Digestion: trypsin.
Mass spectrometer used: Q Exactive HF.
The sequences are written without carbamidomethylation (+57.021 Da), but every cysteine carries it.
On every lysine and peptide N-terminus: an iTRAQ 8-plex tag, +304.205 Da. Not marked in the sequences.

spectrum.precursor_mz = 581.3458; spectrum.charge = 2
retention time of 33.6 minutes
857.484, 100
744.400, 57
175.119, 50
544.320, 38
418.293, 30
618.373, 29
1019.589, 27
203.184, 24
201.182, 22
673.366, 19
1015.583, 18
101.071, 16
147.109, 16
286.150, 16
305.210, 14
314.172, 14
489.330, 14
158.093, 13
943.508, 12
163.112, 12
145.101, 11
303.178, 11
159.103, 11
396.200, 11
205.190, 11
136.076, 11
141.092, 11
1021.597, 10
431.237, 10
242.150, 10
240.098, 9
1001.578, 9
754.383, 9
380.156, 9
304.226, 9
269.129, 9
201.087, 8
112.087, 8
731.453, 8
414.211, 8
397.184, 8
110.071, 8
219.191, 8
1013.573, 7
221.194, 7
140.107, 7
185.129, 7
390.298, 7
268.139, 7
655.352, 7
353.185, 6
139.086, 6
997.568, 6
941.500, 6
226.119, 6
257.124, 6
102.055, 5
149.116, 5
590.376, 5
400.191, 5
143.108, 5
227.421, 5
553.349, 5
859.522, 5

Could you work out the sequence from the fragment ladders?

Since the precursor at m/z 581.3458 has charge 2+, its neutral mass is 1160.677 Da.

With water plus a proton (19.018) as the starting point, the y ladder from the C-terminus reads:
y1 175.119: +156.101 = R
y2 303.178: +128.059 = Q
y3 431.237: +128.059 = Q
y4 544.320: +113.083 = L/I
y5 673.366: +129.046 = E
y6 744.400: +71.034 = A
Beyond the last y ion, up to the whole peptide (MH+): 417.28 = L/I with the terminal +304.21

Start at 1.007 (a proton) and follow the b series from the N-terminus:
b1 418.293: +417.286 = L/I with the terminal +304.21
b2 489.330: +71.037 = A
b3 618.373: +129.043 = E
b4 731.453: +113.080 = L/I
b5 859.522: +128.069 = Q
Step from the last b ion to MH+ less water: 284.15 = tentatively Q + R, order unknown

matched_peptide = IAELQQR; calculated_mass = 1160.682 Da. The steps do not tell L from I, so the letters chosen there are not shown by the ladders.

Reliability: very strong
Labelled peaks:
101.071,immonium Q
102.055,immonium E
112.087,immonium R-NH3
158.093,y1-NH3
175.119,y1
286.150,y2-NH3
303.178,y2
305.210,whole tag
314.172,internal AEL
390.298,a1
414.211,y3-NH3
418.293,b1
431.237,y3
489.330,b2
544.320,y4
590.376,a3
618.373,b3
655.352,y5-H2O
673.366,y5
731.453,b4
744.400,y6
859.522,b5